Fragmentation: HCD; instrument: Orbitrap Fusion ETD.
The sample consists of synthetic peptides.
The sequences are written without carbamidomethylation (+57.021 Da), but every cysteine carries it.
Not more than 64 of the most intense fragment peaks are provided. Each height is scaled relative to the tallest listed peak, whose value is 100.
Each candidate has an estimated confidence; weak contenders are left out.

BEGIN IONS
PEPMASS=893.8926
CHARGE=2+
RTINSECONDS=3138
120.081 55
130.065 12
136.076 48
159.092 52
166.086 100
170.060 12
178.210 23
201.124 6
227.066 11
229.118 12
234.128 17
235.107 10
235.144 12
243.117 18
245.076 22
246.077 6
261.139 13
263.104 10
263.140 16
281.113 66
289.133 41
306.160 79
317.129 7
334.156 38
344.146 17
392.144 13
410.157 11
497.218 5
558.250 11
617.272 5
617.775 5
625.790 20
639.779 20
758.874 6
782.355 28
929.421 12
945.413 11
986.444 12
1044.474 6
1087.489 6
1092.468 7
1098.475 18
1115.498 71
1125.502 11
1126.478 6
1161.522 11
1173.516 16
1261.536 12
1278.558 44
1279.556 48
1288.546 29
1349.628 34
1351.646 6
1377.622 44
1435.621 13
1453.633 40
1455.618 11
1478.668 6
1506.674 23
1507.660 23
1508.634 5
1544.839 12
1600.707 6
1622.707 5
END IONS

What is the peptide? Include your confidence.
WFYERFGEYVEDF - 0.99

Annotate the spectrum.
imm(F): 120.08
imm(Y): 136.08
imm(W): 159.09
y1: 166.09
internal VE-28: 201.12
internal ED-18: 227.07
internal VE: 229.12
internal YV-28: 235.14
internal ED: 245.08
internal ED+i: 246.08
y2-18: 263.10
internal YV: 263.14
y2: 281.11
a2: 306.16
b2: 334.16
internal VED: 344.15
y3-18: 392.14
y3: 410.16
b3: 497.22
b8(2+): 558.25
b9(2+): 639.78
b5: 782.36
b6: 929.42
b7: 986.44
a8: 1087.49
b8-17: 1098.48
b8: 1115.50
y9: 1161.52
b9-17: 1261.54
b9: 1278.56
b9+i: 1279.56
a10: 1349.63
b10: 1377.62
y11-18: 1435.62
y11: 1453.63
a11: 1478.67
b11: 1506.67
b11+i: 1507.66
y12: 1600.71

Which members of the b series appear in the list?
b2, b3, b5, b6, b7, b8, b9, b10 and b11.

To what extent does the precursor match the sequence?
Error in ppm: +1.8 (calculated m/z 893.8910).

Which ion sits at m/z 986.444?
m/z 986.444 is labelled b7, which refers to the first 7 residues (WFYERFG), charge 1+.

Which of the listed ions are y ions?
y1, y2, y3, y9, y11 and y12.